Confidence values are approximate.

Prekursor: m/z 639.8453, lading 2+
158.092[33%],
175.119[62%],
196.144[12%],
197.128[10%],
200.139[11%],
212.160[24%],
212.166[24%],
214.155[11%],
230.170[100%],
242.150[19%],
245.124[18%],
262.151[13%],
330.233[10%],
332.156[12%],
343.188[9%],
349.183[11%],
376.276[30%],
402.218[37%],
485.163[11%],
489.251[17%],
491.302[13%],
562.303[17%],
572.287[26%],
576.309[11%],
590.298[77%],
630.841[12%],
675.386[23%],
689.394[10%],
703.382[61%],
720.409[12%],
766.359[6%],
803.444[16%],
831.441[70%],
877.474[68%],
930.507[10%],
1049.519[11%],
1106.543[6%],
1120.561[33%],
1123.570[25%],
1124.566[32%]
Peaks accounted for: 175.119 (y1 +R) | 262.151 (y2 +S) | 349.183 (y3 +S) | 576.309 (y5 +QV) | 689.394 (y6 +L) | 877.474 (y8 +ST) | 402.218 (b2 +(tmt)-GD) | 489.251 (b3 +S) | 590.298 (b4 +T) | 703.382 (b5 +L) | 831.441 (b6 +Q) | 930.507 (b7 +V) | 158.092 (y1-NH3) | 245.124 (y2-NH3) | 332.156 (y3-NH3) | 572.287 (b4-H2O) | 562.303 (a4) | 675.386 (a5) | 803.444 (a6) | 630.841 (prec-H2O^2) | 214.155 (int(LQ-CO)) | 242.150 (int(LQ)) | 230.170 (cleaved tag)
Ranking:
  (tmt)-GDSTLQVSSR - 99%
Calculated mass: 1277.6778 Da
Precursor error: -1.4 ppm
From protein: Protein LYRIC (Mtdh, Q80WJ7)
Location: 264-273
Organism: Mus musculus
Residues whose order the peaks leave open: G1-D2

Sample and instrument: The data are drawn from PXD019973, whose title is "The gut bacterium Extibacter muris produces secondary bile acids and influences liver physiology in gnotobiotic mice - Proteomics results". The sample material stems from Mus musculus. The sample: material: liver. The digestion used trypsin. MS used: Q Exactive HF.